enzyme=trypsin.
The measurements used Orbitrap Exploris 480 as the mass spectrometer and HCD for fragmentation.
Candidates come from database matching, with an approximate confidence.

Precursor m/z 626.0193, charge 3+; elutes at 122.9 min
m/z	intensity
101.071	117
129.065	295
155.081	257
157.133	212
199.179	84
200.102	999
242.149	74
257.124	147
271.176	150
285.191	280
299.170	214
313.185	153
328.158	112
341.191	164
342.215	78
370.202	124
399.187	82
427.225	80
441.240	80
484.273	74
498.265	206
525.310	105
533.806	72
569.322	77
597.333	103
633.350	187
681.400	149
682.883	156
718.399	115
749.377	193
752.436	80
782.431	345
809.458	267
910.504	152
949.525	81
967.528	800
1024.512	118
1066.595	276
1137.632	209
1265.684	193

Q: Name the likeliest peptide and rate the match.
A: GAAIGAAVGAAVGTGAGVAIGHK (0.99)

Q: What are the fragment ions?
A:
| m/z | ion |
|---|---|
| 341.191 | y3 |
| 525.310 | y5 |
| 681.400 | y7 |
| 752.436 | y8 |
| 809.458 | y9 |
| 910.504 | y10 |
| 967.528 | y11 |
| 484.273 | y11++ |
| 1066.595 | y12 |
| 533.806 | y12++ |
| 1137.632 | y13 |
| 569.322 | y13++ |
| 1265.684 | y15 |
| 633.350 | y15++ |
| 682.883 | y16++ |
| 718.399 | y17++ |
| 782.431 | y19++ |
| 129.065 | b2 |
| 200.102 | b3 |
| 313.185 | b4 |
| 370.202 | b5 |
| 441.240 | b6 |
| 949.525 | y11-H2O |
| 101.071 | a2 |
| 285.191 | a4 |
| 242.149 | int(AIG) |
| 299.170 | int(GAAV) |

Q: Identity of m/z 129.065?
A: m/z: 129.065 | Ion: b2 | Description: the first 2 residues (GA), charge 1+

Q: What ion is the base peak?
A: The identity of the m/z 200.102 peak is b3: the first 3 residues (GAA), charge 1+.

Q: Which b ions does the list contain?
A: b2, b3, b4, b5 and b6.

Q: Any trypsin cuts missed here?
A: No, none.